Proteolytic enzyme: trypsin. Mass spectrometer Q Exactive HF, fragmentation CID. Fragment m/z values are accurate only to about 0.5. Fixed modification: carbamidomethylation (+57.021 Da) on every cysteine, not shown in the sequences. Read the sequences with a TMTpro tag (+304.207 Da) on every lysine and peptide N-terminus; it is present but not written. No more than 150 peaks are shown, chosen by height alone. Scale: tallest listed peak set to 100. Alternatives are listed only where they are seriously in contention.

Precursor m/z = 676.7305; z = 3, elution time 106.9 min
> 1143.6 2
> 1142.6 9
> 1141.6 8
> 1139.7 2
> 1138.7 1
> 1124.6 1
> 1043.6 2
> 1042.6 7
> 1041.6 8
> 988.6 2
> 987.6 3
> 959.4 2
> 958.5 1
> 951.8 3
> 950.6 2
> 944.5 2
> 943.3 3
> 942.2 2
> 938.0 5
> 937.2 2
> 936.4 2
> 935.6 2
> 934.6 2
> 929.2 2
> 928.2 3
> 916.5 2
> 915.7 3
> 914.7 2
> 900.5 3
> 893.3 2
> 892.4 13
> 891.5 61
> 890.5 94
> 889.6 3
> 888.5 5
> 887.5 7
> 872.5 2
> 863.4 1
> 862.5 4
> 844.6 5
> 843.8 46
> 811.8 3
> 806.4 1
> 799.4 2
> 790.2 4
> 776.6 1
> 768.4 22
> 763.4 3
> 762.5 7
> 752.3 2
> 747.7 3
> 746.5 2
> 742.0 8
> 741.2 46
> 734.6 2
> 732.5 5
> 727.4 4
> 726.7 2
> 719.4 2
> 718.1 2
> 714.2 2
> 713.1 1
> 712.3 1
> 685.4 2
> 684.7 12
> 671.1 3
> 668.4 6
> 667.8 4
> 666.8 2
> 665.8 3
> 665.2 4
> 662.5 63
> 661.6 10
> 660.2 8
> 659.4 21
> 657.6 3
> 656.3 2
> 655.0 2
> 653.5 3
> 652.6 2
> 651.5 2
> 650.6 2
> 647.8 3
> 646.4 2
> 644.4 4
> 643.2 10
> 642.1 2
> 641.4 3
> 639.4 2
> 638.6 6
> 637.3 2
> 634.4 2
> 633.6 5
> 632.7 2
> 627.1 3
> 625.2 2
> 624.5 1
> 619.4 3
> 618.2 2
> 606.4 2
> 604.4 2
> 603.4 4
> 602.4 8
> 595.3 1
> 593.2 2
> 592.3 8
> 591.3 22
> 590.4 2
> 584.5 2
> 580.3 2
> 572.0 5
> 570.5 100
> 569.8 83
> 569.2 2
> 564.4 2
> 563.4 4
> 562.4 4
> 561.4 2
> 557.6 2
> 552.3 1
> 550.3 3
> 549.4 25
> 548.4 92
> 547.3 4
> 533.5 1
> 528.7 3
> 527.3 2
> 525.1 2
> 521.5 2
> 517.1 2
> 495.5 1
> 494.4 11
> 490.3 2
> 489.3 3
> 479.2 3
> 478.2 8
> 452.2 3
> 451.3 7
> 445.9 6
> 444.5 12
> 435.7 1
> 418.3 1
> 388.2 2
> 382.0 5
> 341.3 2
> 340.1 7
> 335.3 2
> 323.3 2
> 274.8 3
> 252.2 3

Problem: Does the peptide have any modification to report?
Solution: No, none to report.

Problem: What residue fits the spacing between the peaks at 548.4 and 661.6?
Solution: A residue mass of 113.1, that of leucine or isoleucine (L/I), matches the observed gap of 113.2.

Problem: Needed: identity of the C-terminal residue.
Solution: Lysine [K].

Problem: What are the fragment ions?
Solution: 451.3 = y1 +K; 548.4 = y2 +P; 661.6 = y3 +L; 887.5 = y5 +PE; 444.5 = y5++; 1041.6 = y7 +PG; 569.8 = y8++ +P; 489.3 = b2 +LA; 602.4 = b3 +L; 762.5 = b4 +C; 890.5 = b5 +Q; 987.6 = b6 +P; 494.4 = b6++; 1141.6 = b8 +PG; 684.7 = b10++ +PE; 741.2 = b11++ +L; 452.2 = y1 13C; 549.4 = y2 13C; 603.4 = b3 13C; 763.4 = b4 13C; 888.5 = y5 13C; 891.5 = b5 13C; 988.6 = b6 13C

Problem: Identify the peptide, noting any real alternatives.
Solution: LALCQPPGPELPK (confidence 99%)

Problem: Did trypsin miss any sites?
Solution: None.

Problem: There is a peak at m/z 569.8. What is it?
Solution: Ion y8++ is the peak at m/z 569.8: the last 8 residues (PPGPELPK), charge 2+.

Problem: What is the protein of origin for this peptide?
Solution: Chromodomain-helicase-DNA-binding protein 8 (CHD8, Q9HCK8), residues 1910 to 1922.

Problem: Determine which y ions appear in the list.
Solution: y1, y2, y3, y5, y7 and y8.